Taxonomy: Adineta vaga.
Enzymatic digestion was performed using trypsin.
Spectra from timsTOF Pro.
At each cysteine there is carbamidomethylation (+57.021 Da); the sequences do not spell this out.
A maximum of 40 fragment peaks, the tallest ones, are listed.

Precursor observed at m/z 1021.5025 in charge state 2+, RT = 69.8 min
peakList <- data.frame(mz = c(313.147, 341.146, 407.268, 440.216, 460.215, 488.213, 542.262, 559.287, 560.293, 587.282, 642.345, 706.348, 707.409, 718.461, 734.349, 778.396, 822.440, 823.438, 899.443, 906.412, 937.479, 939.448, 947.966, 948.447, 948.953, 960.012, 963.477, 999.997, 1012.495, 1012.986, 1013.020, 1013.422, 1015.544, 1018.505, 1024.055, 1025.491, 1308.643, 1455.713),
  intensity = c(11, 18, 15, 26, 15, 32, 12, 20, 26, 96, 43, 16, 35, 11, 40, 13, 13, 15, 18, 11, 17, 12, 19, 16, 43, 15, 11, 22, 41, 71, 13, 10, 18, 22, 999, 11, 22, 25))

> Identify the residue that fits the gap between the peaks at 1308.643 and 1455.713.
The step is 147.070; phenylalanine (F) has residue mass 147.068 and matches it.

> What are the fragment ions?
407.268 y3 +FIK, 707.409 y6 +GKD, 822.440 y7 +D, 937.479 y8 +D, 1308.643 y12, 1455.713 y13 +F, 899.443 y16^2 +NEV, 947.966 y17^2 +P, 488.213 b4, 587.282 b5 +V, 734.349 b6 +F, 1018.505 b9 +GNI, 948.447 b17^2, 560.293 y10-H2O^2, 939.448 b17-H2O^2, 559.287 a5, 1012.495 prec-H2O^2, 1012.986 prec-NH3^2, 341.146 int. PNE, 440.216 int. PNEV

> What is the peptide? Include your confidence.
FPNEVFGNISDDGKDFIK - almost certain

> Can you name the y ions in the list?
y3, y6, y7, y8, y12, y13, y16 and y17.

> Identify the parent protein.
non-specific serine/threonine protein kinase (EDS130_LOCUS7710, A0A813X2V2, Adineta ricciae), residues 4015 to 4032 (other genes whose proteins hold it: 2).